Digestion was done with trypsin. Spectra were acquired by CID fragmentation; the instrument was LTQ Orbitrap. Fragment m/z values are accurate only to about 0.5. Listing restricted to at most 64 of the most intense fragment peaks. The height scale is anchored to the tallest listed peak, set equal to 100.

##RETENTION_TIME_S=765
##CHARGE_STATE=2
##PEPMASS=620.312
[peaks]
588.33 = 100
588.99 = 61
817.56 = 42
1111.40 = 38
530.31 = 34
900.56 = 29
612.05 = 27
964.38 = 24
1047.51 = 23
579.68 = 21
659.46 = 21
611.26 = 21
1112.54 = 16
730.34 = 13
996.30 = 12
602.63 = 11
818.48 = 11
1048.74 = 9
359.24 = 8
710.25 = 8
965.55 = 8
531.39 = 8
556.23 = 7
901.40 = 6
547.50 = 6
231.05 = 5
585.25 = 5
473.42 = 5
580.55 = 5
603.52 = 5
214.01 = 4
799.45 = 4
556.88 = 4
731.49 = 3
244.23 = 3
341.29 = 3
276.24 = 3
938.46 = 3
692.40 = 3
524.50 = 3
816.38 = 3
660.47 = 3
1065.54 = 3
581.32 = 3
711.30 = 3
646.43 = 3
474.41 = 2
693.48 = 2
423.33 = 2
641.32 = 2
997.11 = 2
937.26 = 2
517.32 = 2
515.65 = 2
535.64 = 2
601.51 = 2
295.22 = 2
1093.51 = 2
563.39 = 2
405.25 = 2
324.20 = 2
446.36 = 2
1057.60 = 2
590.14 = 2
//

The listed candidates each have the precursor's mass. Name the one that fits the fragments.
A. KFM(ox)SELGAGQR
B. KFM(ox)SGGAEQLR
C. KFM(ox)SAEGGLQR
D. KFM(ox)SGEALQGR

(C)
Ion matches (b and y): 12 for A, 8 for B, 14 for C and 9 for D.

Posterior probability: 0.99
Assigned peaks: 530.31 (y5), 659.46 (y6), 730.34 (y7), 817.56 (y8), 964.38 (y9), 1111.40 (y10), 556.23 (y10++), 276.24 (b2), 710.25 (b6), 1065.54 (b10), 641.32 (y6-H2O), 799.45 (y8-H2O), 1093.51 (y10-H2O), 405.25 (b3-H2O), 692.40 (b6-H2O), 1047.51 (b10-H2O), 611.26 (precursor-H2O++), 612.05 (precursor-NH3++), 531.39 (y5 13C), 660.47 (y6 13C), 711.30 (b6 13C), 731.49 (y7 13C), 818.48 (y8 13C), 965.55 (y9 13C), 1112.54 (y10 13C)